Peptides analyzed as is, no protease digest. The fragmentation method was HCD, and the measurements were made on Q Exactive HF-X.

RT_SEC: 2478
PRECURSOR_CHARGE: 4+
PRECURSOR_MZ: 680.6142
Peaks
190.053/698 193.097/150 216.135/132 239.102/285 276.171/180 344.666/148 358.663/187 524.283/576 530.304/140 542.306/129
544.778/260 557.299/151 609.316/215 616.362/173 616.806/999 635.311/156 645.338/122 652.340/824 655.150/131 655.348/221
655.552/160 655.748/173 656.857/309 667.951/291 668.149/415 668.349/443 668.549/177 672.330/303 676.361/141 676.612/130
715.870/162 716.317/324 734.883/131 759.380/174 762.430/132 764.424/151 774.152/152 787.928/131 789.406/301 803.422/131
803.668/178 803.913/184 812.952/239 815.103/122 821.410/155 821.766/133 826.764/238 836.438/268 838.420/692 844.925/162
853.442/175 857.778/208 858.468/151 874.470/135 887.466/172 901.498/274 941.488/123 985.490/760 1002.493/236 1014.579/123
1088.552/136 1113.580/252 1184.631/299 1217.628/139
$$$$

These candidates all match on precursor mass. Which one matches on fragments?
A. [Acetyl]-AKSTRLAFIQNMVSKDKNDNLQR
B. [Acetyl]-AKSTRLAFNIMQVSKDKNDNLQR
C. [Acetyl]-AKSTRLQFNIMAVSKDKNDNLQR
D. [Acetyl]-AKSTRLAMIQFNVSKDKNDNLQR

[Acetyl]-AKSTRLAMIQFNVSKDKNDNLQR, labeled D.

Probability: 0.98
Assignments:
y(4)	530.304
y(10)++	609.316
y(5)	645.338
prec-NH3++++	676.361
prec-NH3++++ isotope	676.612
y(12)++	715.870
y(6)	759.380
y(13)++	789.406
y(21)+++	826.764
y(14)-NH3++	844.925
y(14)++	853.442
y(7)	887.466
b(8)	901.498
y(8)	1002.493
b(9)	1014.579
y(9)-NH3	1113.580
y(10)	1217.628